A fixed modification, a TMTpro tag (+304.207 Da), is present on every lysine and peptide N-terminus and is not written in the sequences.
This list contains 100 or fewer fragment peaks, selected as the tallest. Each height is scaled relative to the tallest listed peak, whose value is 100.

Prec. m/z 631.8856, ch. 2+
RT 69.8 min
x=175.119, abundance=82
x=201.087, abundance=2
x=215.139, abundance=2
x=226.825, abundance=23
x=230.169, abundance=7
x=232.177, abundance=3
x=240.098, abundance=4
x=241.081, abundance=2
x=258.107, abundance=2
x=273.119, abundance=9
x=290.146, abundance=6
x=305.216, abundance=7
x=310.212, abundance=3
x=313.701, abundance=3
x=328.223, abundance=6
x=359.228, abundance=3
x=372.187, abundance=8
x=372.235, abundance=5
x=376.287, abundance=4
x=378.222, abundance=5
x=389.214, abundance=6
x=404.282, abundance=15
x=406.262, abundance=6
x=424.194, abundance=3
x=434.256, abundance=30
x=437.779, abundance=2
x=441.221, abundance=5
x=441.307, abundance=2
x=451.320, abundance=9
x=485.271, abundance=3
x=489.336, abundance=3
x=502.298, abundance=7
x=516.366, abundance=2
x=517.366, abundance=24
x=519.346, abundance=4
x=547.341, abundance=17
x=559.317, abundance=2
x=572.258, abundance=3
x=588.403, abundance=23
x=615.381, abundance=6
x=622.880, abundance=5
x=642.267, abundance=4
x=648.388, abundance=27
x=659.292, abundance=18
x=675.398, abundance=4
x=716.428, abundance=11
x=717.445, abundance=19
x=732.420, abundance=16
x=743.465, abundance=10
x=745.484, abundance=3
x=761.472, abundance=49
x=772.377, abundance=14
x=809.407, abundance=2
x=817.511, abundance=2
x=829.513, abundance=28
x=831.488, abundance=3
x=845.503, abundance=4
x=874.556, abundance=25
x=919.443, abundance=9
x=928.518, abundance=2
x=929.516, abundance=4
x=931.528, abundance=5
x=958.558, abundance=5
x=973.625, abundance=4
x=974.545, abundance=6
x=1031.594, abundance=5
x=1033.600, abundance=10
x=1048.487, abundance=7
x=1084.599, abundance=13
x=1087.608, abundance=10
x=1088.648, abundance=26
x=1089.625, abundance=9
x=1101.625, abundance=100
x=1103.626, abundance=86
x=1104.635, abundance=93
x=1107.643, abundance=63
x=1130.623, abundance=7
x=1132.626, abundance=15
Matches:
1. EITLIVDR | 99%
Mods: only the fixed ones; Calculated monoisotopic mass: 1261.7566 Da; Matched intensity: 36%; Cleavages seen: 7 of 7; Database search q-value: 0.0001; Protein match: Flp pilus assembly protein TadA (TadA, Q6MRH3); Species: Bdellovibrio bacteriovorus; Neutral mass: 1261.757 Da
Ion assignments: 175.119 y1, 273.119 y2-NH3, 290.146 y2, 305.216 whole tag, 310.212 int(ITL-H2O), 328.223 int(ITL), 372.187 y3-NH3, 389.214 y3, 406.262 a1, 434.256 b1, 441.307 int(ITLI), 485.271 y4-NH3, 502.298 y4, 519.346 a2, 547.341 b2, 615.381 y5, 622.880 precursor-H2O(2+), 648.388 b3, 716.428 y6, 743.465 b4-H2O, 761.472 b4, 829.513 y7, 874.556 b5, 973.625 b6, 1088.648 b7
Probable second peptide in the scan: VLAEQEFLSMHER, charge 3, m/z 631.67; its peaks: 441.221 y3, 517.366 b2, 572.258 y4, 588.403 b3, 659.292 y5, 717.445 b4, 772.377 y6, 845.503 b5, 919.443 y7, 974.545 b6, 1048.487 y8

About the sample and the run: Source organism: Bdellovibrio bacteriovorus HD100. Digestion of the proteins employed trypsin. The peptides were measured on Orbitrap Fusion Lumos.